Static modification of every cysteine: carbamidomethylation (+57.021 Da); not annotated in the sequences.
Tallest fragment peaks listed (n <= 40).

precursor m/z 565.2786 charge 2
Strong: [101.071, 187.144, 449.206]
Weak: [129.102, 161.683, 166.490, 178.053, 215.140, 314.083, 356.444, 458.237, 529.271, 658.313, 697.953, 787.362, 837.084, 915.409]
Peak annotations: 187.144: a2, 449.206: y8-H2O²⁺, 101.071: immonium Q, 529.271: y5, 787.362: y7, 215.140: b2, 915.409: y8, 658.313: y6, 458.237: y4
Top candidate: TLQEEAGPER
Posterior probability: 99%
Other possibilities: -
Elemental formula: C46H76N14O19; Calculated monoisotopic mass: 1128.5411 Da; Precursor mass error: +1.4 ppm; Backbone bonds with an ion: 5 of 9; Order not fixed by the main ion series: T1-L2, G7-R10

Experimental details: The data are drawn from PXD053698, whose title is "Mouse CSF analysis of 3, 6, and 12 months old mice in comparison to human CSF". Species in the dataset: Homo sapiens and Mus musculus. Experimental condition: material: cerebrospinal fluid. Proteins were subjected to digestion with trypsin. Acquisition details: instrument Q Exactive, fragmentation HCD.